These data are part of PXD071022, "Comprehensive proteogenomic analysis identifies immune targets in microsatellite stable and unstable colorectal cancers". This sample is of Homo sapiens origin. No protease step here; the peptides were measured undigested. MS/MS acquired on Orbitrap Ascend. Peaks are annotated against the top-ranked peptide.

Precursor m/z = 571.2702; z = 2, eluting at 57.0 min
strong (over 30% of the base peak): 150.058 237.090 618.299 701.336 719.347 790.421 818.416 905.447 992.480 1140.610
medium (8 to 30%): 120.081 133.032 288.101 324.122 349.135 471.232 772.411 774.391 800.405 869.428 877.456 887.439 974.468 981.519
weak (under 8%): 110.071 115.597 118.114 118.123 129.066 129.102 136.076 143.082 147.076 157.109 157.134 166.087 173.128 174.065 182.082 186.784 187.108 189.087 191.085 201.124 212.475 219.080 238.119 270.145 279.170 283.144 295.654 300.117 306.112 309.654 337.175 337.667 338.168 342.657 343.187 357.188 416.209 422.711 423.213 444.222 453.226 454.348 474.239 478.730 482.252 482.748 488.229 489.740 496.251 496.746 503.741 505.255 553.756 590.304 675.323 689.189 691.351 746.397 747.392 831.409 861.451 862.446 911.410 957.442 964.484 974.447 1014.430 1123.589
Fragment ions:
120.081 → imm F
150.058 → y1
173.128 → internal TV-28
187.108 → internal VS
201.124 → internal TV
219.080 → y2-18
237.090 → y2
306.112 → y3-18
309.654 → b5^2+
324.122 → y3
357.188 → b3
444.222 → b8-18^2+
453.226 → b8^2+
471.232 → b4
488.229 → b9-17^2+
496.746 → b9^2+
590.304 → a5
618.299 → b5
691.351 → a6
701.336 → b6-18
719.347 → b6
790.421 → a7
800.405 → b7-18
818.416 → b7
877.456 → a8
887.439 → b8-18
905.447 → b8
964.484 → a9
974.468 → b9-18
992.480 → b9
Assignment: REANFTVSSM, near certain, 99%
Modified residues: none
Chemical formula: C47H76N14O17S
Calculated monoisotopic mass: 1140.5234 Da
Mass error: +2.2 ppm
Matched intensity: 70%
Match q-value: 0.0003
Protein: Eukaryotic initiation factor 4A-III (EIF4A3, P38919)
Residues: 298-307
Taxon: Homo sapiens
Observed mass: 1140.526 Da